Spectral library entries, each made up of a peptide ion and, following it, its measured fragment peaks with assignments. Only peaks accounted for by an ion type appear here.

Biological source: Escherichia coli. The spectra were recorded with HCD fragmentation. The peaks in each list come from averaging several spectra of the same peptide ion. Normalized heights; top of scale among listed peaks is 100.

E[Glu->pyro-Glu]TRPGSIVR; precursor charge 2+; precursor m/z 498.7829
70.066 (85) "immonium P"
72.082 (49) "immonium V"
74.061 (5) "immonium T"
84.045 (6) "a1"
86.098 (37) "immonium L/I"
112.088 (20) "immonium R-NH3"
158.093 (18) "y1-NH3"
175.120 (100) "y1"
185.092 (8) "a2"
195.077 (6) "b2-H2O"
213.088 (12) "b2"
257.162 (12) "y2-NH3"
274.189 (7) "y2"
314.694 (42) "y6^2+"
341.192 (6) "a3"
352.164 (8) "b3-NH3"
369.190 (29) "b3"
384.233 (12) "y7-NH3^2+"
387.275 (6) "y3"
434.264 (10) "y8-H2O^2+"
474.304 (5) "y4"
489.780 (23) "p-H2O^2+"
531.329 (13) "y5"
628.381 (76) "y6"
695.387 (13) "a7"
723.382 (29) "b7"
794.455 (22) "a8"
822.450 (25) "b8"
Match probability: 0.99

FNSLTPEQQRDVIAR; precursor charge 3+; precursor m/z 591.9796
171.114 (2) "internal TP-CO"
173.130 (5) "internal SL-CO"
175.120 (16) "y1"
199.109 (2) "internal TP"
201.125 (7) "internal SL"
202.084 (4) "internal NS"
215.140 (2) "internal LT"
229.131 (2) "y2-NH3"
234.125 (6) "a2"
245.094 (16) "b2-NH3"
246.158 (2) "y2"
262.121 (30) "b2"
302.173 (2) "internal SLT"
315.171 (3) "internal NSL"
331.142 (13) "b3-H2O"
332.125 (4) "b3-NH3"
349.153 (10) "b3"
458.312 (13) "y4"
493.284 (10) "y8^2+"
546.263 (2) "b5-NH3"
557.806 (3) "y9^2+"
573.337 (3) "y5"
597.819 (10) "y10-NH3^2+"
606.332 (88) "y10^2+"
647.850 (3) "y11-H2O^2+"
648.345 (5) "y11-NH3^2+"
656.856 (65) "y11^2+"
704.393 (3) "y12-H2O^2+"
713.398 (33) "y12^2+"
747.910 (9) "y13-H2O^2+"
754.354 (3) "internal PEQQRD"
756.915 (100) "y13^2+"
804.932 (6) "y14-H2O^2+"
805.427 (10) "y14-NH3^2+"
813.937 (26) "y14^2+"
1194.631 (4) "y10-NH3"
Match probability: 0.99